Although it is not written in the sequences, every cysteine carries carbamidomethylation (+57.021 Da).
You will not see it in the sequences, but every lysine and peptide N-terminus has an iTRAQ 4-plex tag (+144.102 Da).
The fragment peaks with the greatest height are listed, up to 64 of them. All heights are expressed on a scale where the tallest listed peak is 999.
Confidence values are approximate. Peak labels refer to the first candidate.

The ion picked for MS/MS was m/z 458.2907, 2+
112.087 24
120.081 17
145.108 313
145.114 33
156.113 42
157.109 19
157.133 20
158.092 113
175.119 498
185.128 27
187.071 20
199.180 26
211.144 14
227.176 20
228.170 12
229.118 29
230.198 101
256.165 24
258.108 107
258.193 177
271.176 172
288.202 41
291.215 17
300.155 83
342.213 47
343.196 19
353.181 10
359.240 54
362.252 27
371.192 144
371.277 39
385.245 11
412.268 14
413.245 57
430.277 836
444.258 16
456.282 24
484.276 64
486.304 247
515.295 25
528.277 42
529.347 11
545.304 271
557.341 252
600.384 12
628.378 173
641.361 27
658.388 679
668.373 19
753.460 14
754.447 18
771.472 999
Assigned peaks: 175.12: y1 +R, 288.20: y2 +L, 359.24: y3 +A, 430.28: y4 +A, 545.30: y5 +D, 658.39: y6 +I, 258.19: b1 +I, 371.28: b2 +I, 486.30: b3 +D, 557.34: b4 +A, 628.38: b5 +A, 157.11: y1-H2O, 158.09: y1-NH3, 271.18: y2-NH3, 342.21: y3-NH3, 412.27: y4-H2O, 528.28: y5-NH3, 641.36: y6-NH3, 230.20: a1, 529.35: a4, 600.38: a5, 157.13: int. AL-CO, 185.13: int. AL, 187.07: int. DA, 229.12: int. ID, 256.17: int. AAL, 258.11: int. DAA, 300.16: int. IDA, 371.19: int. IDAA, 112.09: Imm-R-NH3, 145.11: intact tag
Putative IDs: {"IIDAALR": 0.99}
Molecular formula: C38[13C]3H74N11[15N]O11
Calculated monoisotopic mass: 914.5671 Da
Precursor mass error: -0.3 ppm
Bond coverage: 6 of 6
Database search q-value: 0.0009
Species: Mus musculus
Neutral mass: 914.567 Da
Residues whose order the peaks leave open: none

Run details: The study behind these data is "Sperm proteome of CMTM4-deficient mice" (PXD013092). The biological source of the sample is Mus musculus. Sample conditions: material: sperm; itraq mix: Cmtm4 knockout and wild type. Cleaved with trypsin. For these measurements the instrument was Q Exactive.